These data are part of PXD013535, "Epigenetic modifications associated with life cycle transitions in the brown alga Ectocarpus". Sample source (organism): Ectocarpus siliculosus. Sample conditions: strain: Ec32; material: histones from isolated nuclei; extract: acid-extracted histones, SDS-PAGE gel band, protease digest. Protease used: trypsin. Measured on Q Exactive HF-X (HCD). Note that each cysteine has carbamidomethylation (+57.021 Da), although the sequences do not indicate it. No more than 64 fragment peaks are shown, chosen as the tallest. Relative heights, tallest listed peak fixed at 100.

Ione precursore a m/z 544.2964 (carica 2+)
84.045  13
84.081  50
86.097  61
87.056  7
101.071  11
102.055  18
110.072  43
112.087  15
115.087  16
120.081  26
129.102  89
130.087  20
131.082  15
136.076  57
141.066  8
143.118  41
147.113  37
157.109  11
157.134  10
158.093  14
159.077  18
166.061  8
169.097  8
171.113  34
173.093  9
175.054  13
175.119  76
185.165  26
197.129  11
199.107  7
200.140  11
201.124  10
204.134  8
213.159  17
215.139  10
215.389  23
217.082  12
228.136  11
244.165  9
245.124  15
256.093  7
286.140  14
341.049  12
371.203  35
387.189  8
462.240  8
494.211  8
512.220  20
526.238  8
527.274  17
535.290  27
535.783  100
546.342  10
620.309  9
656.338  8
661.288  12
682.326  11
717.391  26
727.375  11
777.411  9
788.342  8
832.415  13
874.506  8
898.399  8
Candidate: RVDGDLAVSR (near certain)
Elemental formula: C44H78N16O16
Calculated mass: 1086.5782 Da
Precursor mass error: +0.1 ppm
Backbone bonds with an ion: 5 of 9
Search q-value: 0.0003
Protein match: Protein phosphatase, putative (Esi_0026_0051, D8LJJ8)
Position in protein: 188-197
Taxon: Ectocarpus siliculosus
Observed mass: 1086.578 Da
Residues whose order the peaks leave open: R1-V2, G4-L6, V8-S9
Interpreted peaks: y1 = 175.12; y7 = 717.39; y8 = 832.42; b3 = 371.20; b6 = 656.34; b7 = 727.38; y1-H2O = 157.11; y1-NH3 = 158.09; y2-NH3 = 245.12; parent-H2O²⁺ = 535.29; parent-NH3²⁺ = 535.78; internal GDL = 286.14; L/I immonium = 86.10; R-NH3 immonium = 112.09